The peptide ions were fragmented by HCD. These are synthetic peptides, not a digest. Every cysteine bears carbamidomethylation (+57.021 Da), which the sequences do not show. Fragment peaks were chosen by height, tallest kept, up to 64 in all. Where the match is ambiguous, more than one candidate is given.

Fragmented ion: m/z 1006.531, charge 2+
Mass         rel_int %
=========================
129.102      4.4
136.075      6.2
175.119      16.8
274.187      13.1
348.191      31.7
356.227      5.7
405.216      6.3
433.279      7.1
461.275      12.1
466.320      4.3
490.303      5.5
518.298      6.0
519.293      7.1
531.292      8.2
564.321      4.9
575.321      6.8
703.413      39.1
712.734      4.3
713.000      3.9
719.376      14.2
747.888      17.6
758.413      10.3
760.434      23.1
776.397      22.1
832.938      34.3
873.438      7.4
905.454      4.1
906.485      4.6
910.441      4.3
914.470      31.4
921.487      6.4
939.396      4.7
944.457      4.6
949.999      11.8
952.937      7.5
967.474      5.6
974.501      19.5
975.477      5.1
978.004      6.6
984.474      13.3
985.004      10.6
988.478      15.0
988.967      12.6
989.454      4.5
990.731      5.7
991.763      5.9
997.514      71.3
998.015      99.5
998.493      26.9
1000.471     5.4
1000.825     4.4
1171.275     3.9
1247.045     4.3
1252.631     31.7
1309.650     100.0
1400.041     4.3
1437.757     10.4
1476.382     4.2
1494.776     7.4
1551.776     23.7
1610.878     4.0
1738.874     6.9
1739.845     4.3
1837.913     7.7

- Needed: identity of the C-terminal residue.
  That is arginine (R).

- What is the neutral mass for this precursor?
  The value is 2011.047 Da, the product of (m/z − 1.00728) and 2.

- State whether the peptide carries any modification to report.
  No modification to report.

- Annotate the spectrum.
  {"y1+ +R": 175.119, "y2+ +V": 274.187, "y4+ +QE": 531.292, "y6+ +NL": 758.413, "y7+ +Y": 921.487, "y10+ +PFS": 1252.631, "y11+ +G": 1309.650, "y12+ +K": 1437.757, "y12++": 719.376, "y13+ +G": 1494.776, "y13++": 747.888, "y14+ +G": 1551.776, "y14++": 776.397, "y15++ +L": 832.938, "y16++ +Y": 914.470, "y17++ +A": 949.999, "b3+ +IAY": 348.191, "b4+ +L": 461.275, "b5+ +G": 518.298, "b6+ +G": 575.321, "b7+ +K": 703.413, "b8+ +G": 760.434, "b16+": 1738.874, "a4+": 433.279, "a5+": 490.303, "prec-H2O++": 997.514, "prec-NH3++": 998.015, "internal LGGK": 356.227, "internal AYLG": 405.216, "immonium Y": 136.075}

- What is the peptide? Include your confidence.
  IAYLGGKGPFSYNLQEVR (confidence 0.99)